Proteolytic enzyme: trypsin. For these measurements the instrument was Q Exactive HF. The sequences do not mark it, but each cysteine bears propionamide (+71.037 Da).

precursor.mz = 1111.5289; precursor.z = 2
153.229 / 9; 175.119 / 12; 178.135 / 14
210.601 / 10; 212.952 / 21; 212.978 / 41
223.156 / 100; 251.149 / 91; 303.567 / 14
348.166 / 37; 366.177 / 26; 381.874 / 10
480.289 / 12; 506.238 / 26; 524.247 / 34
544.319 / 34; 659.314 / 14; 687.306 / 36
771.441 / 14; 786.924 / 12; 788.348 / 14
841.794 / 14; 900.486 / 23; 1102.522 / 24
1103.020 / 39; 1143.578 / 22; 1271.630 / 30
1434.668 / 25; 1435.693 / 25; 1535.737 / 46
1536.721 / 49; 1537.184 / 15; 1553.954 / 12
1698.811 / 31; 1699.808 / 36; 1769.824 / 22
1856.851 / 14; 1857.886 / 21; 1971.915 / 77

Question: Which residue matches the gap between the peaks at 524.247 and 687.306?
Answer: Observed 163.059, residue mass 163.063, matched to tyrosine (Y).

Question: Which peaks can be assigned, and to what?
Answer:
175.12 → y1
544.32 → y5
771.44 → y7
900.49 → y8
1143.58 → y10
1271.63 → y11
1535.74 → y13
1698.81 → y14
1769.82 → y15
1856.85 → y16
1971.92 → y17
251.15 → b2
366.18 → b3
524.25 → b5
687.31 → b6
788.35 → b7
348.17 → b3-H2O
506.24 → b5-H2O
223.16 → a2
659.31 → a6
1102.52 → precursor-H2O^2
1103.02 → precursor-NH3^2
1699.81 → y14+i

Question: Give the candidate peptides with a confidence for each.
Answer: HIDSAYTYQNEEQVGQAIR 99%

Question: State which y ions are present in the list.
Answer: y1, y5, y7, y8, y10, y11, y13, y14, y15, y16 and y17.

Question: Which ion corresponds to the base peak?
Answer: For m/z 223.156, the assignment is a2: the first 2 residues (HI), charge 1+, minus CO.

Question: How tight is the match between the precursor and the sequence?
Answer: Calculation gives m/z 1111.5273, hence an error of +1.5 ppm.

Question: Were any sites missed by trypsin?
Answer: No missed cleavages.